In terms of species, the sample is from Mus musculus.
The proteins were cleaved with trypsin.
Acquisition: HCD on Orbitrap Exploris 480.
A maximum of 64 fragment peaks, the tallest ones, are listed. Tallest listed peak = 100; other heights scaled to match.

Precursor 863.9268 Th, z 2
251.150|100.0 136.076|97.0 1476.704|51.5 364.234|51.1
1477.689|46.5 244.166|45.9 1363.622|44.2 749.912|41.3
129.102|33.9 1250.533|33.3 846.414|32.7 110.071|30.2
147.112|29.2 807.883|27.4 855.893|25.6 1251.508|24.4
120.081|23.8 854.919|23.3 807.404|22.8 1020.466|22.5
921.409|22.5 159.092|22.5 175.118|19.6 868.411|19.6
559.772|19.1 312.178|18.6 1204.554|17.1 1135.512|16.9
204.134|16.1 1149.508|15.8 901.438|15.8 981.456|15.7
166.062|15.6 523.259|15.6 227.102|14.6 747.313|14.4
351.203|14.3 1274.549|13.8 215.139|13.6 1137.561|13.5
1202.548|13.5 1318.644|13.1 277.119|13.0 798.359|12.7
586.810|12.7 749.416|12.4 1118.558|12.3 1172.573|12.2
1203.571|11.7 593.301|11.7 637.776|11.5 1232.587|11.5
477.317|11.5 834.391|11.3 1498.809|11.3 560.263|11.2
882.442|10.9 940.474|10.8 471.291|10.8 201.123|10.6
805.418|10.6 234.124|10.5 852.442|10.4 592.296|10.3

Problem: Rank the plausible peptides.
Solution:
- LHLLDDVSTWEAGDR, confident, 99%

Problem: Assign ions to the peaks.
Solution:
| m/z | ion |
|---|---|
| 251.150 | b2 |
| 1476.704 | y13 |
| 364.234 | b3 |
| 1363.622 | y12 |
| 1250.533 | y11 |
| 110.071 | H immonium |
| 854.919 | p-H2O^2 |
| 1020.466 | y9 |
| 921.409 | y8 |
| 159.092 | W immonium |
| 175.118 | y1 |
| 1135.512 | y10 |
| 477.317 | b4 |

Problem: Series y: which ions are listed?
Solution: y1, y8, y9, y10, y11, y12 and y13.

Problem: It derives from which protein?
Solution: Cell surface hyaluronidase (Cemip2, Q5FWI3), residues 418 to 432.